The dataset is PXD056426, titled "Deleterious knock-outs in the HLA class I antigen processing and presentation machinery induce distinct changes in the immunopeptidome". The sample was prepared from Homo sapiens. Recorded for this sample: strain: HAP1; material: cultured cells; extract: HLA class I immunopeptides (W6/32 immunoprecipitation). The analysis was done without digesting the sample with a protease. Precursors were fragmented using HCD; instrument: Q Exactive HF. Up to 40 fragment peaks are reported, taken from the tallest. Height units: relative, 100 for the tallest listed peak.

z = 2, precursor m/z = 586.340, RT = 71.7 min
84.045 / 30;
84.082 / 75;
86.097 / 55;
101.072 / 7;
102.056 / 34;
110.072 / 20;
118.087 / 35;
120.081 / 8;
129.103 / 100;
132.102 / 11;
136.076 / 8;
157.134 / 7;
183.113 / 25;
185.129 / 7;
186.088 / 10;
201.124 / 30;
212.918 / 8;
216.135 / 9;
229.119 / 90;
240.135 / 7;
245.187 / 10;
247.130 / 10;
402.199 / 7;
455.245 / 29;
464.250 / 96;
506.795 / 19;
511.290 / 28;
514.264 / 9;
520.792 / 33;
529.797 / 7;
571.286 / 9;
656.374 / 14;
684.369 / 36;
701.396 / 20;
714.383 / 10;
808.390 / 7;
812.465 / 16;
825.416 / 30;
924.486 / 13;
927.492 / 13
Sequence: REVEGLKDLL
ID confidence: 0.99
Modified residues: none
Chemical formula: C51H90N14O17
Theoretical neutral mass: 1170.6608 Da
Explained intensity: 48%
Bonds covered: 6 of 9
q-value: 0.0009
Observed mass: 1170.665 Da
Order not shown by the fragments: R1-E4
Matched peaks: immonium E-H2O at 84.045; immonium K-NH3 at 84.082; immonium L/I at 86.097; immonium E at 102.056; y1 at 132.102; y2 at 245.187; b8-H2O²⁺ at 455.245; b8²⁺ at 464.250; b4 at 514.264; b9²⁺ at 520.792; b5 at 571.286; a6 at 656.374; b6 at 684.369; b7 at 812.465; b8 at 927.492